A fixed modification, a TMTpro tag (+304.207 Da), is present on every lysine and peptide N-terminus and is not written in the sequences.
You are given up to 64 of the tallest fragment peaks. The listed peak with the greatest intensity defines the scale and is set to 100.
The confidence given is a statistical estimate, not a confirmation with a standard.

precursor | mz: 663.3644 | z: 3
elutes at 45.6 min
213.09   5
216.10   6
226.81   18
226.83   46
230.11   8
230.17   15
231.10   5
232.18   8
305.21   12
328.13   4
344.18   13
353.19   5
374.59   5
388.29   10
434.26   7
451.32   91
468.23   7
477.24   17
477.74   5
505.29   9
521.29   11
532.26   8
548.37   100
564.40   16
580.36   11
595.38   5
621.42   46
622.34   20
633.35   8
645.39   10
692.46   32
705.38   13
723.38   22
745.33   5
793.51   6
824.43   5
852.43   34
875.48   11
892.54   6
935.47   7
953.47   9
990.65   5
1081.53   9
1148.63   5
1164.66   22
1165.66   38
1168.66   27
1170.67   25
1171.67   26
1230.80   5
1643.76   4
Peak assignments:
y1: 451.32
y2: 564.40
y3: 621.42
y4: 692.46
y5: 793.51
y9++: 633.35
b2: 521.29
b3: 622.34
b4: 723.38
b5: 852.43
b6: 953.47
b7: 1081.53
b4-H2O: 705.38
b6-H2O: 935.47
a5: 824.43
internal-TAG: 230.11
whole tag: 305.21
Sequence: SETTETQNTAGLK
ID confidence: 0.99
Alternative assignments: none in contention
Elemental formula: C71[13C]14H144N18[15N]4O31; Precursor error: -0.3 ppm; Intensity explained: 41%; Bond coverage: 11 of 12; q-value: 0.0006; Protein: Large ribosomal subunit protein uL3 (rplC, Q6MJ15); Residues: 2-14; Species: Bdellovibrio bacteriovorus; Order taken from the database: S1-E2

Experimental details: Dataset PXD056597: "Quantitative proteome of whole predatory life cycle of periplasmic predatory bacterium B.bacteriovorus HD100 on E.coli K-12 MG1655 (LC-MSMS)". Taxon: Bdellovibrio bacteriovorus HD100. Protease for the digest: trypsin. MS used: Orbitrap Fusion Lumos.